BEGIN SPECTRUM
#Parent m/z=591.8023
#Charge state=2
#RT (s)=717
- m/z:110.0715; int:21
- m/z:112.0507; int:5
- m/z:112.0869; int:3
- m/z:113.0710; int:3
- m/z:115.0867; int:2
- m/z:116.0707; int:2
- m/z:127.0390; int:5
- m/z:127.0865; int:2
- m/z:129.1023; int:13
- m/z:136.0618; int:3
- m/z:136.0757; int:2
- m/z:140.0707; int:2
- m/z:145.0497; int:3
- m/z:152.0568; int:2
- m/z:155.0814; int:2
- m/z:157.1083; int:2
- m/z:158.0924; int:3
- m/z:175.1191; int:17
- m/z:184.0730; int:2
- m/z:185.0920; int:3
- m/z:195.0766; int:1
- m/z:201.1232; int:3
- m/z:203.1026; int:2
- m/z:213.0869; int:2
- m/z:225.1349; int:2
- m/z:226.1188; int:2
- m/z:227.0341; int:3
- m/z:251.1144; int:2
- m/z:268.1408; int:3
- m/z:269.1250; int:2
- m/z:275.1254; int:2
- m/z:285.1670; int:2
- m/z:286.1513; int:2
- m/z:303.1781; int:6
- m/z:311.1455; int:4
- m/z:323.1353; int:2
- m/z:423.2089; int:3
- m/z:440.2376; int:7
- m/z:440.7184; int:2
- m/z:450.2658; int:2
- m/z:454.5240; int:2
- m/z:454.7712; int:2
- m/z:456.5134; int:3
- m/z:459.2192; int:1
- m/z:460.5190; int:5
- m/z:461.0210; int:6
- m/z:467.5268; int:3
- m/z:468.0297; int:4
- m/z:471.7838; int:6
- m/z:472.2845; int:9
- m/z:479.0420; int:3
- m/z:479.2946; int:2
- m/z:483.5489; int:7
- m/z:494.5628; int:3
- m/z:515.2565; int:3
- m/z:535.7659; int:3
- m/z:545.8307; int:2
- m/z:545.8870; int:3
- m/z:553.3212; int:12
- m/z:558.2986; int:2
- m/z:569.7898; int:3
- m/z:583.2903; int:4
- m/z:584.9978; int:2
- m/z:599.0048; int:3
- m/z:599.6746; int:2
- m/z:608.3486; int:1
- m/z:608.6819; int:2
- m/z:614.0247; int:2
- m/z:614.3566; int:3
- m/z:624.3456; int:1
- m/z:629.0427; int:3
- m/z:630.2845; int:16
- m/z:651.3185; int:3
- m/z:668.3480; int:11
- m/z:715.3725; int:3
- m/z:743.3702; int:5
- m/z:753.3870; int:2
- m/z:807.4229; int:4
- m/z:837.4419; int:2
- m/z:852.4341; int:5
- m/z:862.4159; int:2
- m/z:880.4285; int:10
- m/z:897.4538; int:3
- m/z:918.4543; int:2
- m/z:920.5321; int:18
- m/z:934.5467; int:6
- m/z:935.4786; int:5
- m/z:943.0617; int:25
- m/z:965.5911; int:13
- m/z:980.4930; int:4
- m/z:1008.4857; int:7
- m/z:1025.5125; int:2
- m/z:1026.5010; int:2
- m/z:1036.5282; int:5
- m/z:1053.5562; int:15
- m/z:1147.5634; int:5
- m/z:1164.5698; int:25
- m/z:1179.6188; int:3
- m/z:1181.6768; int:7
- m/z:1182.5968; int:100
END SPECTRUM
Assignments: {"1182.5968": "precursor", "110.0715": "imm. H", "175.1191": "y1", "630.2845": "b5", "1053.5562": "y8", "553.3212": "y4", "668.3480": "y5", "880.4285": "b7", "440.2376": "y3", "1008.4857": "b8", "303.1781": "y2", "1036.5282": "y8-NH3", "743.3702": "b6", "935.4786": "y7-NH3", "852.4341": "a7", "807.4229": "y6-NH3", "980.4930": "a8", "583.2903": "precursor-NH3^2", "651.3185": "y5-NH3", "112.0869": "imm. R-NH3", "715.3725": "a6", "515.2565": "b4", "423.2089": "y3-NH3", "158.0924": "y1-NH3", "286.1513": "y2-NH3", "440.7184": "b7^2", "203.1026": "a2", "862.4159": "b7-H2O", "213.0869": "b2-H2O", "157.1083": "y1-H2O", "285.1670": "y2-H2O"}
Assignment: ETQRDIHQR
Probability correct: 0.99
Alternatives: none
Formula: C47H79N19O17 | Monoisotopic mass: 1181.5901 Da | Explained intensity: 50% | Backbone bonds with an ion: 6 of 8 | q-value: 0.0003

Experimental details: Sample: Homo sapiens. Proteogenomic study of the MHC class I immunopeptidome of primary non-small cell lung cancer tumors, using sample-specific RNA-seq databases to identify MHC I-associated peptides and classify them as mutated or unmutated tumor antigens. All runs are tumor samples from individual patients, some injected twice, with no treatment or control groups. Sample conditions: material: lung tumor tissue; clinical group: non-small cell lung carcinoma; extract: MHC class I immunoprecipitation (W6/32), eluted peptides. A protease was not used on the sample before the peptides were measured. Instrument used: orbitrap.